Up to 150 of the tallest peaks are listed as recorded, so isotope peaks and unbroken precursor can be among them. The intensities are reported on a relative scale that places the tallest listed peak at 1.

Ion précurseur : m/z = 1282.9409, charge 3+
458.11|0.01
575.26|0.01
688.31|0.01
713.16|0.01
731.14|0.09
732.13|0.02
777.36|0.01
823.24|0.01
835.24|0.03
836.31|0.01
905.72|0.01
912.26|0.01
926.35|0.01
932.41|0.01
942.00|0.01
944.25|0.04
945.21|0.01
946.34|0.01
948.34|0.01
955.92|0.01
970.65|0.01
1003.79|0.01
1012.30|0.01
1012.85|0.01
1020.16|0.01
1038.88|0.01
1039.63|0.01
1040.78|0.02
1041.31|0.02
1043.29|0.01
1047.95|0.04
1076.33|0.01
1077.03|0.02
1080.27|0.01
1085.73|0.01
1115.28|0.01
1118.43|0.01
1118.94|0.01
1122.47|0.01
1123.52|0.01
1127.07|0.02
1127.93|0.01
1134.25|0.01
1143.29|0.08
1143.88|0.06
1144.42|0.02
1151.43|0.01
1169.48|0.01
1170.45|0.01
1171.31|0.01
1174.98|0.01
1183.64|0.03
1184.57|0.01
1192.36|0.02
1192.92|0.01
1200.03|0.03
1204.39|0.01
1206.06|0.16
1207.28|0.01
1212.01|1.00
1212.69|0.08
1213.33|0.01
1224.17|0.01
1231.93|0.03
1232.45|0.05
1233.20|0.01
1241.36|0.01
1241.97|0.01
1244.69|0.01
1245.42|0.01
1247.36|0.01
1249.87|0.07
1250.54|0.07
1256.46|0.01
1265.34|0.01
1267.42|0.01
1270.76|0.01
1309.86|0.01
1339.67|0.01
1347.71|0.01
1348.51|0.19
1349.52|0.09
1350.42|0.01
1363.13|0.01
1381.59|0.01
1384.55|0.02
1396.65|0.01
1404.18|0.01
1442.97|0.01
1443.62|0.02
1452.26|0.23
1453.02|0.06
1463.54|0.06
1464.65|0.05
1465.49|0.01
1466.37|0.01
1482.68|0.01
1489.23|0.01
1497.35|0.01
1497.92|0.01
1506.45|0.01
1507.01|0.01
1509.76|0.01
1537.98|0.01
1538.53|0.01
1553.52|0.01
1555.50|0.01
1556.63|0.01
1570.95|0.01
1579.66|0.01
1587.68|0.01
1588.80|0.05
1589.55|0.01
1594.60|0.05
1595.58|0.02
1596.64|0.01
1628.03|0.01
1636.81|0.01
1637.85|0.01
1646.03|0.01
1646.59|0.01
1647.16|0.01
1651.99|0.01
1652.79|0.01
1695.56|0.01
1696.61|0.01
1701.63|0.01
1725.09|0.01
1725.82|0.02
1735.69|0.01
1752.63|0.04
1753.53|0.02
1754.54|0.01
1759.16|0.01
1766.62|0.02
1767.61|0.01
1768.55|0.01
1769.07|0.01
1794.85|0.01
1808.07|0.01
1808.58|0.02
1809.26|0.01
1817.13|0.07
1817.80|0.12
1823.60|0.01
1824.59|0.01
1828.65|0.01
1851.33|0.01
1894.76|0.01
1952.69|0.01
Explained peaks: 835.24 y7 | 1348.51 y12 | 1752.63 y16 | 1232.45 y23^2 | 1452.26 y27^2 | 1588.80 y30^2 | 1817.80 y35^2 | 1212.01 y35^3 | 944.25 b10 | 1047.95 b21^2 | 1250.54 b25^2 | 1206.06 y35-H2O^3 or y35-NH3^3 | 836.31 y7+i | 945.21 b10+i | 1349.52 y12+i | 1753.53 y16+i
Top candidate: NVPSGTDTGDPQSKPLGDWAAGTMDPESSIFIEDAIK
Confidence: 0.99
Other possibilities: none in contention
Elemental formula: C166H256N42O61S; Cleavages seen: 7 of 36; Source protein: Apolipoprotein L1 (APOL1, O14791); Protein positions: 37-73; Protein's organism: Homo sapiens; Neutral mass: 3845.801 Da; Order not fixed by the main ion series: N1-V2, P3-D7, T8-D10, P11-K14, P15-A21, G22-D25, P26-I30, F31-K37

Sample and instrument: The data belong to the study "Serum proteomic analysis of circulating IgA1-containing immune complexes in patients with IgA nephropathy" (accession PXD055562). The biological material was derived from Homo sapiens. Proteins were proteolysed with trypsin. Instrument of acquisition: LTQ Orbitrap Velos. The fragment scans are low resolution (about ±0.5 m/z).